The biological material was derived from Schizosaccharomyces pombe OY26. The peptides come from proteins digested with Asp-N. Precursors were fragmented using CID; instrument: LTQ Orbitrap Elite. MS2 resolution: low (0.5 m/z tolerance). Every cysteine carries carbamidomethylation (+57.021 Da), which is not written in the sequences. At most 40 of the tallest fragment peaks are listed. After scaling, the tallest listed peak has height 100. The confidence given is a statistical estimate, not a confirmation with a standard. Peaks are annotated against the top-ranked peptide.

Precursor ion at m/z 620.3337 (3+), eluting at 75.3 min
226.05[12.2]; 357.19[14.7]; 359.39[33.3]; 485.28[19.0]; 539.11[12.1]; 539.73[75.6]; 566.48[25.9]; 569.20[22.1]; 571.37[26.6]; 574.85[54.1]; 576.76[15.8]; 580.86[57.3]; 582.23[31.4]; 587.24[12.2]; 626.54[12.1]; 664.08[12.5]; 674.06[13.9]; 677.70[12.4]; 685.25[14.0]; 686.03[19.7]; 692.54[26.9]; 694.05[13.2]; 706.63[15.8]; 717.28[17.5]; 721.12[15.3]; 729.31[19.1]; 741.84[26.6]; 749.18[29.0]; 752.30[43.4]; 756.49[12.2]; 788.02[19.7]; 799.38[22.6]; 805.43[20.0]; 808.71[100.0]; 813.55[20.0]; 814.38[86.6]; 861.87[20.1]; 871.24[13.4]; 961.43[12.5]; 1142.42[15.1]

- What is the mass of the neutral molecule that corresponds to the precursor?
  Subtract 1.00728 from the m/z and multiply the result by 3: 1857.979 Da.

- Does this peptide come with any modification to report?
  No modification to report.

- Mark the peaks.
  808.71 y14(2+); 814.38 b14(2+); 539.73 y14(3+); 580.86 b15(3+); 752.30 y13(2+); 359.39 y6(2+); 582.23 y15(3+) or b5-H2O; 566.48 y10(2+); 799.38 b7; 717.28 y6; 706.63 b12(2+); 1142.42 b10; 357.19 b3; 961.43 y8; 226.05 b2-H2O

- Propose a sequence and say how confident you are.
  DKLDQQAVEDLRSKIT, probability 99%

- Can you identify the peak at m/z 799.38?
  The peak at m/z 799.38 belongs to b7, i.e. the first 7 residues (DKLDQQA), charge 1+.

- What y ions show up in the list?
  y6, y8, y10, y13 and y14.